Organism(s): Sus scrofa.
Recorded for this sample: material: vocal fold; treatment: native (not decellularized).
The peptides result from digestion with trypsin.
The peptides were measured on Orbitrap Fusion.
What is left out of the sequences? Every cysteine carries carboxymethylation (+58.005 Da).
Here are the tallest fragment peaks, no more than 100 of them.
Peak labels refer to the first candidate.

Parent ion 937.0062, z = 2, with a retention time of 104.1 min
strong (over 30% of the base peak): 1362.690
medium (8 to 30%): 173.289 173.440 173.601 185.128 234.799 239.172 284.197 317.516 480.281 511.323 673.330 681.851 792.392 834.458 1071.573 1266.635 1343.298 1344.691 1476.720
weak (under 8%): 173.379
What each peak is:
| m/z | ion |
|---|---|
| 834.458 | y8+ |
| 1362.690 | y13+ |
| 681.851 | y13++ |
| 1476.720 | y14+ |
| 185.128 | b2+ |
| 284.197 | b3+ |
| 511.323 | b5+ |
| 1344.691 | y13-H2O+ |
| 673.330 | y13-NH3++ |
First choice: LAVLNPESNTAGLDIFAK, probability 90%
Theoretical neutral mass: 1871.9993 Da | Error: -0.8 ppm | Intensity explained: 64% | Protein match: Chloride intracellular channel protein (CLIC1, A0A8D1K116) | Taxon: Sus scrofa | Precursor neutral mass: 1871.998 Da | Order not fixed by the main ion series: L1-A2, P6-T10, A11-K18